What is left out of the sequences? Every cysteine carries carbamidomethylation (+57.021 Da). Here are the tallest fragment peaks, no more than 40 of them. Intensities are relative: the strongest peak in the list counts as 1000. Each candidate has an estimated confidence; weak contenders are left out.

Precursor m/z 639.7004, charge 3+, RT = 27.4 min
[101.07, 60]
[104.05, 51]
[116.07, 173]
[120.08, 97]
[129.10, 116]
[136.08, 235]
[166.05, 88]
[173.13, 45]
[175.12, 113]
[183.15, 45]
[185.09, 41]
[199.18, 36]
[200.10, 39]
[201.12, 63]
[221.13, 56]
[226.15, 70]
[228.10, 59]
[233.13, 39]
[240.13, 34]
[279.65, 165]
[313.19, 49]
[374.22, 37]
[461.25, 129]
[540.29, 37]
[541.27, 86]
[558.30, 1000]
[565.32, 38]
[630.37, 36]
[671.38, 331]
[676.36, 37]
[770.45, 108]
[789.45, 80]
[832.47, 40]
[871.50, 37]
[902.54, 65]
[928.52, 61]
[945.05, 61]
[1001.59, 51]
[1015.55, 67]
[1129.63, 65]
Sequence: YPSKSILLSGTVLPSAQR
How sure: low, 50%
Next best: YPSKSIILSGTVLPSAQR (low, 50%)
Observed mass: 1916.079 Da
Annotation for the leading candidate:
ion	m/z
imm Q	101.07
imm Y	136.08
int SI-CO	173.13
y1	175.12
int PS	185.09
int AQ	200.10
int SI	201.12
a2	233.13
y5 2+	279.65
int PSK	313.19
y3	374.22
y4	461.25
y5-H2O	540.29
y5-NH3	541.27
y5	558.30
b11-H2O 2+	565.32
y6	671.38
b6	676.36
y7	770.45
b7	789.45
y8	871.50
b8	902.54
y9	928.52
y10	1015.55
b11-H2O	1129.63

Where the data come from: Derived from Homo sapiens. Recorded for this sample: strain: EBV-transformed B-lymphoblastoid cell line; material: cells; medium: RPMI with 10% fetal calf serum; extract: HLA-DQ bound peptides, anti-DQ affinity purification and acid elution; method: nano-LC C18, Q Exactive data-dependent acquisition, positive mode. Precursors were fragmented using HCD.